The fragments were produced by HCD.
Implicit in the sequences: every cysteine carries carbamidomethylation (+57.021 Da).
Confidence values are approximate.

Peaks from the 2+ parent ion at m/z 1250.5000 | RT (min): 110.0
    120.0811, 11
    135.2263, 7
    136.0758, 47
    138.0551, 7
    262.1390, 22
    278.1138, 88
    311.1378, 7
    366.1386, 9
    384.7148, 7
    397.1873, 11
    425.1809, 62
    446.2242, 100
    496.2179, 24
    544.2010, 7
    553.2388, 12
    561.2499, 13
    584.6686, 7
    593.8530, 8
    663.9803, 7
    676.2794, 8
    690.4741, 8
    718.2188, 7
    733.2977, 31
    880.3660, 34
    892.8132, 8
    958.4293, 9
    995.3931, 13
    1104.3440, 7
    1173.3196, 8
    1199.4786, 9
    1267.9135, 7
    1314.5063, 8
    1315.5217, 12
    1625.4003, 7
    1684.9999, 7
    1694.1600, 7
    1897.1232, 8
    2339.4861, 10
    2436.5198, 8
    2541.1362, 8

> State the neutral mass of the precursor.
Result 2498.985 Da; calc: (m/z − 1.00728) × 2.

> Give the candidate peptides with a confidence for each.
  (+43.01)-AYFAGGDAGDAFDGFDFGDDPSDK (confidence 0.99)

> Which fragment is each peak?
120.08 F immonium | 136.08 Y immonium | 262.14 y2 | 278.11 b2 | 311.14 internal-YF | 397.19 a3 | 425.18 b3 | 446.22 y4 | 496.22 b4 | 553.24 b5 | 561.25 y5 | 676.28 y6 | 733.30 y7 | 880.37 y8 | 995.39 y9 | 1199.48 y11 | 1314.51 y12

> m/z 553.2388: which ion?
At m/z 553.2388: b5, corresponding to the first 5 residues (AYFAG), charge 1+.

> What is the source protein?
Fibrinogen gamma chain (FGG, P02679), residues 305 to 328.

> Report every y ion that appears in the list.
y2, y4, y5, y6, y7, y8, y9, y11 and y12.

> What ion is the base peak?
m/z 446.2242 represents y4, namely the last 4 residues (PSDK), charge 1+.